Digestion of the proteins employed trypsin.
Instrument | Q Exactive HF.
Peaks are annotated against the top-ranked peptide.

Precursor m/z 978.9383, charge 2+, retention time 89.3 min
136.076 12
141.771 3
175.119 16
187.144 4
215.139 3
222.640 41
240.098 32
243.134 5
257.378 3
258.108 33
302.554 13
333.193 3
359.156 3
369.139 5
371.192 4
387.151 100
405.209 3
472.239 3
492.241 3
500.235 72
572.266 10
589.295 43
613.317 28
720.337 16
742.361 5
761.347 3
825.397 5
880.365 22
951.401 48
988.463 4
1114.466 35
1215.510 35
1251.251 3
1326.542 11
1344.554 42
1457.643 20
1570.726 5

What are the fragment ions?
175.119 y1 +R, 405.209 y3 +TE, 492.241 y4 +S, 589.295 y5 +P, 720.337 y6 +M, 880.365 y7 +C(+57.02), 951.401 y8 +A, 1114.466 y9 +Y, 1215.510 y10 +T, 1344.554 y11 +E, 1457.643 y12 +L, 1570.726 y13 +L, 258.108 b2 +(+42.01)-SQ, 387.151 b3 +E, 500.235 b4 +L, 613.317 b5 +L, 742.361 b6 +E, 572.266 y5-17, 1326.542 y11-18, 240.098 b2-18, 369.139 b3-18, 825.397 b7-18, 988.463 b8-18, 359.156 a3, 472.239 a4, 215.139 internal EL-28, 243.134 internal EL, 371.192 internal QEL, 136.076 imm. Y

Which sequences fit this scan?
(+42.01)-SQELLETYAC(+57.02)MPSTER (secure)

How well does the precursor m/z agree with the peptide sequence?
theoretical_mz=978.9375; error=+0.8 ppm.